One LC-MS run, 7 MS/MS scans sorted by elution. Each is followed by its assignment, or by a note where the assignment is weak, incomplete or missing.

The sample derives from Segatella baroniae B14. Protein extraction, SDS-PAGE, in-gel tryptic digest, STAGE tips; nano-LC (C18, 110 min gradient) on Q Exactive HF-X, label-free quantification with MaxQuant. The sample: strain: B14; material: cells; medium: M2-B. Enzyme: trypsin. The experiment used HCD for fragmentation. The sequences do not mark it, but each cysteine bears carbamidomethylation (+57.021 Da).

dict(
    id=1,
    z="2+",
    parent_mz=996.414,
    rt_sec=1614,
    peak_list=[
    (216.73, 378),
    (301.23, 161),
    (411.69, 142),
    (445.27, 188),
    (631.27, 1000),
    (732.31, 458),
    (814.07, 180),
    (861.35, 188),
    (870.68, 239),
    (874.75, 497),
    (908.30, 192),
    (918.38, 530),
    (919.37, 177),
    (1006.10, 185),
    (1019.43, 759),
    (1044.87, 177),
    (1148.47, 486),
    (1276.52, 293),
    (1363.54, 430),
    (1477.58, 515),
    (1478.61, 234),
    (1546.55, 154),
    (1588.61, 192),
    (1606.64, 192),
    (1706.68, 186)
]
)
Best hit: NGNTQNSQETGETPDS[Formyl]ER
Est. probability: 80%
Precursor neutral mass: 1990.813 Da
Annotated peaks: y5 = 631.27; y6 = 732.31; y7 = 861.35; y8 = 918.38; y9 = 1019.43; y10 = 1148.47; y11 = 1276.52; y12 = 1363.54; y13 = 1477.58; y14-NH3 = 1588.61; y15 = 1706.68

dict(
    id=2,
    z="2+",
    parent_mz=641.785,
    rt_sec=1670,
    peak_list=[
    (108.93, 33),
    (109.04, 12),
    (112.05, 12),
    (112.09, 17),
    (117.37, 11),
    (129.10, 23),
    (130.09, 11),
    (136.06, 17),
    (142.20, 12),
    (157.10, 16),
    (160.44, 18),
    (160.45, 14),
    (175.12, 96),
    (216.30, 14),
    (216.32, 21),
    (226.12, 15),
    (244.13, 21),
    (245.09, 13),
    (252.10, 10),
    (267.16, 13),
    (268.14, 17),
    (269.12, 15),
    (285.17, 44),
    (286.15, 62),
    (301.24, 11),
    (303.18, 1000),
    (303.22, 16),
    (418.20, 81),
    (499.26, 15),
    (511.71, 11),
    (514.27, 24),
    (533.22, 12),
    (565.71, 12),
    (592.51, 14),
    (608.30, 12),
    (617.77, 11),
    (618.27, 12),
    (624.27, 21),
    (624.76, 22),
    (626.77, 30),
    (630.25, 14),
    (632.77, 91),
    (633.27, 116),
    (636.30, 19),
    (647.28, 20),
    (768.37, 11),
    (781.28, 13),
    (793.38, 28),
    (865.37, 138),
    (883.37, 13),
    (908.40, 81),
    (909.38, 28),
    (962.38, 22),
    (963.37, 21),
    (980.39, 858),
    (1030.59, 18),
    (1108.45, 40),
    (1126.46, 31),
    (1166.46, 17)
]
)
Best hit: VGSIQENDDQR + a sodium ion in place of a proton (+21.982 Da) (site open)
Est. probability: 90%
Precursor neutral mass: 1281.555 Da
Annotated peaks: Imm-R-NH3 = 112.09; a2 = 129.10; b2 = 157.10; y1 = 175.12; b3-H2O = 226.12; b3 = 244.13; y2-H2O = 285.17; y2-NH3 = 286.15; y2 = 303.18; y3 = 418.20; y8-NH3 2+ = 511.71; a6 = 608.30; y5-NH3 = 630.25; p-H2O 2+ = 632.77; p-NH3 2+ = 633.27; b6 = 636.30; y5 = 647.28; b8 = 865.37; b9-H2O = 962.38; b9-NH3 = 963.37; b9 = 980.39; b10 = 1108.45; y10-NH3 = 1166.46

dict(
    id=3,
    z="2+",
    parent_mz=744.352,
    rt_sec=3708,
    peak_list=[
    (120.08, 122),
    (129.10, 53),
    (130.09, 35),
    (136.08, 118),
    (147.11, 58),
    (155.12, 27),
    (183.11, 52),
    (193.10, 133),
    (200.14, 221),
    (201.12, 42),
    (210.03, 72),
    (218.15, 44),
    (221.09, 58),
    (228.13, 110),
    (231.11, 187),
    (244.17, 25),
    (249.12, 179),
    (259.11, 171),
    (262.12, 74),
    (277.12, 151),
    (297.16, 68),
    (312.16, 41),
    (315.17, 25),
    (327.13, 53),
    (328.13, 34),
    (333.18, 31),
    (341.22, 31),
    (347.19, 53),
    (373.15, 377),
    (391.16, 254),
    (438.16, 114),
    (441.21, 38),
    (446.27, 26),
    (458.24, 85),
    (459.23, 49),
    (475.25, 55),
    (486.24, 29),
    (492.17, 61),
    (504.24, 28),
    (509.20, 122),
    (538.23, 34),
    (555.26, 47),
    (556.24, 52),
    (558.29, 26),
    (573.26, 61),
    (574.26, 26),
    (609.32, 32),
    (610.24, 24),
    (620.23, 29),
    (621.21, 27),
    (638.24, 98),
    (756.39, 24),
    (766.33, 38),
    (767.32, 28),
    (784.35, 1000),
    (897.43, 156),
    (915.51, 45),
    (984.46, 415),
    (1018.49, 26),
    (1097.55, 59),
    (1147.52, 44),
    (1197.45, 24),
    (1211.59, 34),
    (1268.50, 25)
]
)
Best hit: EFNISIPD[Dehydrated]DQAEK
Est. probability: 45%
Close rivals: EFNISIPDD[Dehydrated]QAEK (40%)
Localization is not certain.
Precursor neutral mass: 1486.689 Da
Annotated peaks, assuming the first: Imm-F = 120.08; y1-H2O = 129.10; y1-NH3 = 130.09; y1 = 147.11; internal IS-H2O = 183.11; internal NI-CO = 200.14; internal IS = 201.12; internal NI = 228.13; a2 = 249.12; b2-H2O = 259.11; internal FN = 262.12; b2 = 277.12; internal NIS-H2O = 297.16; internal NIS = 315.17; y3 = 347.19; b3-H2O = 373.15; b3 = 391.16; internal PD[Dehydrated]DQ = 438.16; y4 = 475.25; b4-H2O = 486.24; b4 = 504.24; internal PD[Dehydrated]DQA = 509.20; b5-H2O = 573.26; internal PD[Dehydrated]DQAE = 638.24; y7-H2O = 766.33; y7-NH3 = 767.32; y7 = 784.35; y8 = 897.43; y9 = 984.46; y10 = 1097.55; y11 = 1211.59

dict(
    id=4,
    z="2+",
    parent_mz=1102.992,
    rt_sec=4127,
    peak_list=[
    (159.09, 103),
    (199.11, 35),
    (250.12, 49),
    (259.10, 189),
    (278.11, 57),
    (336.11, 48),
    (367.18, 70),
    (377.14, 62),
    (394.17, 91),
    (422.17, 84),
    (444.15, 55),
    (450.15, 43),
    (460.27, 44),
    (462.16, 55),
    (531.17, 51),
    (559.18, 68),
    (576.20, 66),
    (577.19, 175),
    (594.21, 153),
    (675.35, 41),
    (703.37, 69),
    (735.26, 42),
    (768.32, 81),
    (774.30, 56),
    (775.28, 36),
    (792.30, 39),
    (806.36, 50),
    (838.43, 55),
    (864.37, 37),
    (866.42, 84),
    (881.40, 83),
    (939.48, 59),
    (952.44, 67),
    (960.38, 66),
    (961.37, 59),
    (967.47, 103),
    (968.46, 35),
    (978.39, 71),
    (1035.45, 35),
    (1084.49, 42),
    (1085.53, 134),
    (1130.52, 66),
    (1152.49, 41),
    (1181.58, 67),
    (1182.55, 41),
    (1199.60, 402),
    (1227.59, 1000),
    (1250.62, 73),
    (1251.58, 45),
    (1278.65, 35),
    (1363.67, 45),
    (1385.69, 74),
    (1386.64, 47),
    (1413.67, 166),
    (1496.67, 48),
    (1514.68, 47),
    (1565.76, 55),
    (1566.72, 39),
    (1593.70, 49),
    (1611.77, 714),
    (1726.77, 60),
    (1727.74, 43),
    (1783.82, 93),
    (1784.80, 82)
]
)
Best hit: SGNYGDPTWPYTYNELAT[Formyl]K
Est. probability: 85%
Mods: formylation on T18 | Precursor neutral mass: 2203.969 Da | Residues whose order the peaks leave open: S1-N3, P7-T8, N14-E15, L16-K19
Annotated peaks: Imm-W = 159.09; internal PT = 199.11; internal NY-CO = 250.12; b3 = 259.10; internal NY = 278.11; a4 = 394.17; b4 = 422.17; y4 = 460.27; b5-NH3 = 462.16; b6-H2O = 576.20; b6-NH3 = 577.19; b6 = 594.21; y6 = 703.37; internal PYTYNE = 768.32; b8-H2O = 774.30; b8-NH3 = 775.28; b8 = 792.30; y7 = 866.42; b9-H2O = 960.38; b9-NH3 = 961.37; y8 = 967.47; b9 = 978.39; y9 = 1130.52; y10 = 1227.59; y11 = 1413.67; y13 = 1611.77; y14 = 1726.77; y15 = 1783.82

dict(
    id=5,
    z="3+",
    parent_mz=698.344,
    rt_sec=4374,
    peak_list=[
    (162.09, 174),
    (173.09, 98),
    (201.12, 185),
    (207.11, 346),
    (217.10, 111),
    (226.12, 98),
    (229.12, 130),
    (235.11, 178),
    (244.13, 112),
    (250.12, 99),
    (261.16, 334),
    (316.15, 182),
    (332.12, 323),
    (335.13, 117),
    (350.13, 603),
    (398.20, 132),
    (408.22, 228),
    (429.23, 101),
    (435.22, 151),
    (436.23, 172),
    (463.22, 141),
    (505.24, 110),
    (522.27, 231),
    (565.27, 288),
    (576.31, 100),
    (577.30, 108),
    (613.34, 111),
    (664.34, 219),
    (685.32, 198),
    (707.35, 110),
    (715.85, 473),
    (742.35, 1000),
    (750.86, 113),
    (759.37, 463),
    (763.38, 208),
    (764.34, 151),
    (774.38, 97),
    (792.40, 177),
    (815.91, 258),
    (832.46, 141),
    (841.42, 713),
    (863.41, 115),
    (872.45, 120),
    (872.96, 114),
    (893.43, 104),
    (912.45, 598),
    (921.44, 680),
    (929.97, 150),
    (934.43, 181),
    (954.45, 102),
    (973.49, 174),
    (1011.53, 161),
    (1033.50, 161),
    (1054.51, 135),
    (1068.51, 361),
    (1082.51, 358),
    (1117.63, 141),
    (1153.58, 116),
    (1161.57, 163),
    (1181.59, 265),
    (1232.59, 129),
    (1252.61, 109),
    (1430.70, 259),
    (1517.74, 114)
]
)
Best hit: unassigned
Precursor neutral mass: 2092.010 Da

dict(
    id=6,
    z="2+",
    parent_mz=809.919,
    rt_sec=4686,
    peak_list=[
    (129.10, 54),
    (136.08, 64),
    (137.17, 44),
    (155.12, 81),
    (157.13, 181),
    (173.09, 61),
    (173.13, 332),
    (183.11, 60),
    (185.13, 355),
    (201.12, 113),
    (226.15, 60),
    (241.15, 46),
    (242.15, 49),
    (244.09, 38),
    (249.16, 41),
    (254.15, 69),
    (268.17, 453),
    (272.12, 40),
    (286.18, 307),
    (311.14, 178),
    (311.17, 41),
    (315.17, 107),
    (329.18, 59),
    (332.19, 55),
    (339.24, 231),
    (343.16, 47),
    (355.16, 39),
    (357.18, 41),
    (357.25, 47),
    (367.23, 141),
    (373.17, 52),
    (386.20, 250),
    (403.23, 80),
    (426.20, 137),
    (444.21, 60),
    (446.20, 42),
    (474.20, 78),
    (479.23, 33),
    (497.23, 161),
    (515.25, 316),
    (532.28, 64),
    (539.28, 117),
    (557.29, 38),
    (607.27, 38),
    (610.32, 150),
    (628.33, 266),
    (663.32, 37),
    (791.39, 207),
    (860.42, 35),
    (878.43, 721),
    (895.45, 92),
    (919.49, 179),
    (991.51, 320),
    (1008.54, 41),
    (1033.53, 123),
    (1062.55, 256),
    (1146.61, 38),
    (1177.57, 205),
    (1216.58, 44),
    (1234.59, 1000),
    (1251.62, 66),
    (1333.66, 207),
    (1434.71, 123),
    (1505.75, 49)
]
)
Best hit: no peptide assigned
Precursor neutral mass: 1617.823 Da

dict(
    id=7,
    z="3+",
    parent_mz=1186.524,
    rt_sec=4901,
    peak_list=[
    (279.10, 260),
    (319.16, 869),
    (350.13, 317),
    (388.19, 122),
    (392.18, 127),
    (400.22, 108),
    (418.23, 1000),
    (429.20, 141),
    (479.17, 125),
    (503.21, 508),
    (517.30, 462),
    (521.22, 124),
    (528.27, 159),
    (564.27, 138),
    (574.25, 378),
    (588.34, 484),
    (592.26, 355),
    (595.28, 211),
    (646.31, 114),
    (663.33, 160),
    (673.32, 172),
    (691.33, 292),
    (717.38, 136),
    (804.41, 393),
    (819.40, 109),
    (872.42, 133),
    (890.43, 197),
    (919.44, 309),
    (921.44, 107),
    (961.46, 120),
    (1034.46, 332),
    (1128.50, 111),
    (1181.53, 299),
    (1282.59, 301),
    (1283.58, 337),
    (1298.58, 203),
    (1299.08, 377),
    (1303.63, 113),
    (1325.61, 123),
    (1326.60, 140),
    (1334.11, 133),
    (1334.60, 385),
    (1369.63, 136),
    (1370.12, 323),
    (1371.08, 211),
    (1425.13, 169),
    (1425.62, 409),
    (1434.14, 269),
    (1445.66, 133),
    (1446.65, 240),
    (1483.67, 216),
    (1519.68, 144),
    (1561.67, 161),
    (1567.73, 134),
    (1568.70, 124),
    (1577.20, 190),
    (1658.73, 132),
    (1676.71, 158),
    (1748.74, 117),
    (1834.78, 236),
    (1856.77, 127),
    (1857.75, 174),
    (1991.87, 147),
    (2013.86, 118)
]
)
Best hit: ELYDAVQAAGANVLEGVSADDYTFDDSEAVVDGK with an aluminium ion in place of three protons (+23.958 Da); the site is not settled
Est. probability: 90%
Precursor neutral mass: 3556.550 Da
Annotated peaks: internal YD = 279.10; y3 = 319.16; internal YDA = 350.13; b3-H2O = 388.19; internal LYD = 392.18; y4-H2O = 400.22; y4 = 418.23; b4-H2O = 503.21; y5 = 517.30; b4 = 521.22; a5 = 564.27; b5-H2O = 574.25; y6 = 588.34; b5 = 592.26; b6-H2O = 673.32; b6 = 691.33; y7 = 717.38; y8 = 804.41; b7 = 819.40; b8-H2O = 872.42; b8 = 890.43; y9 = 919.44; b9 = 961.46; y10 = 1034.46; y11 = 1181.53; y12 = 1282.59; y12 isotope = 1283.58; y25 2+ = 1299.08; y26 2+ = 1334.60; y27 2+ = 1370.12; y28-H2O 2+ = 1425.13; y28-NH3 2+ = 1425.62; y28 2+ = 1434.14; y13 = 1445.66; y29 2+ = 1483.67; b15 = 1568.70